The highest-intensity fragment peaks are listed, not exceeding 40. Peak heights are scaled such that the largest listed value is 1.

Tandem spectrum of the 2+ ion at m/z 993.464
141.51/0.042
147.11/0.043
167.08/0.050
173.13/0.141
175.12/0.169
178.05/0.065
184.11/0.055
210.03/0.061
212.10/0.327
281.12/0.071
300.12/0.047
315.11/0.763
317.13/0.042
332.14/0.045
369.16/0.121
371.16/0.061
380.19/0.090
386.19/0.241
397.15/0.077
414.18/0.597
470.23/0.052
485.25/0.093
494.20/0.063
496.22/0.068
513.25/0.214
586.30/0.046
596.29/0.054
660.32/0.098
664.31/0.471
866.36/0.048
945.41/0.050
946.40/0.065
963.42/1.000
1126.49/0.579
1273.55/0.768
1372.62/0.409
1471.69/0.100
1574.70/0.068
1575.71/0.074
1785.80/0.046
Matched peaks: y1 +R 175.12 | y4 +SCE 494.20 | y6 +AV 664.31 | y8 +SD 866.36 | y9 +P 963.42 | y10 +Y 1126.49 | y11 +F 1273.55 | y12 +V 1372.62 | y13 +V 1471.69 | y14 +C 1574.70 | y16 +PN 1785.80 | y9-H2O 945.41 | y9-NH3 946.40 | b6-H2O 596.29 | a2 173.13 | PN-CO internal 184.11 | PN internal 212.10 | PSD internal 300.12 | PNC internal 315.11 | NCV internal 317.13 | PSDA internal 371.16 | PNCV internal 414.18 | PSDAV internal 470.23 | PNCVV internal 513.25 | PNCVVF internal 660.32 | y14 isotope 1575.71
Assignment: SIPNCVVFYPSDAVSCER (near certain)
Chemical formula: C86H132N22O28S2
Calculated monoisotopic mass: 1984.9023 Da
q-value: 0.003
Observed mass: 1984.913 Da
Order not fixed by the main ion series: S1-I2, P3-N4, S11-D12, A13-V14, S15-E17

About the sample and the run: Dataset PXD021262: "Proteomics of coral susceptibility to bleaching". Coral tissue and skeleton crushed, sonicated in 6 M urea, reduced (TCEP), alkylated (IAA), trypsin digested, C18 desalted with PRTC standard; 90 min 5–35% acetonitrile gradient on 40 cm C18 column, Q Exactive HF, DDA. The sample: organism: Montipora capitata; material: coral tissue and skeletal matrix. Protein digestion was performed with trypsin. Which fragmentation method? HCD.